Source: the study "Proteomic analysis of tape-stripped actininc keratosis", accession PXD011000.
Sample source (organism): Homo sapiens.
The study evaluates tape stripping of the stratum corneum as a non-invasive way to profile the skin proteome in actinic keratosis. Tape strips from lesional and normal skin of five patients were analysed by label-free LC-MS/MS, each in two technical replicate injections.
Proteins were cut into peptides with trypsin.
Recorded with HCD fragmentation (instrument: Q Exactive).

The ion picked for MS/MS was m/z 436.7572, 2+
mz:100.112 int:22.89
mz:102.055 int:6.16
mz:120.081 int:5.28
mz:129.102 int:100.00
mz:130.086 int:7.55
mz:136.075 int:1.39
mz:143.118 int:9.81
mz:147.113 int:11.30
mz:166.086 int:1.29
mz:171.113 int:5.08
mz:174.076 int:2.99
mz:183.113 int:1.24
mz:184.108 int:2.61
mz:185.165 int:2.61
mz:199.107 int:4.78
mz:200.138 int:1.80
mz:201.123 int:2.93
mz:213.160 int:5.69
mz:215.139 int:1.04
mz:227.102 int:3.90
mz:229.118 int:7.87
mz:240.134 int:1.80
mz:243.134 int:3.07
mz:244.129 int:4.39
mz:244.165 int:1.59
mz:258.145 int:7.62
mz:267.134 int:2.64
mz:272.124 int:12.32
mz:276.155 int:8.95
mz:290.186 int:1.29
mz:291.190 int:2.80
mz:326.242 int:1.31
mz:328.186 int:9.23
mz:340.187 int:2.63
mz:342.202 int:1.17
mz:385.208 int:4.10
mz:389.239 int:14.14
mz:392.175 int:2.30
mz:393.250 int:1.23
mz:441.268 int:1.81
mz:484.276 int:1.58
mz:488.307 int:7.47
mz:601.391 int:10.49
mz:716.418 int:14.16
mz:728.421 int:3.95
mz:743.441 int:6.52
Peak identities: 102.055: immonium E, 129.102: a1, 130.086: y1-NH3, 147.113: y1, 185.165: int LV-CO, 201.123: int DL-CO, 213.160: int LV, 215.139: int LE-CO, 229.118: int DL, 243.134: int LE, 244.129: a2, 258.145: y2-H2O, 272.124: b2, 276.155: y2, 326.242: int LVL, 328.186: int DLV, 342.202: int VLE, 385.208: b3, 389.239: y3, 441.268: int DLVL, 484.276: b4, 488.307: y4, 601.391: y5, 716.418: y6
Peptide: (cam)-VDLVLEK - good
Mods: carbamidomethylation on the N-terminus
Calculated mass: 871.5015 Da
Precursor error: -1.9 ppm
Share of listed intensity explained: 73%
Bonds covered: 6 of 6
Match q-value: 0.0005
From protein: Ganglioside GM2 activator (GM2A, P17900)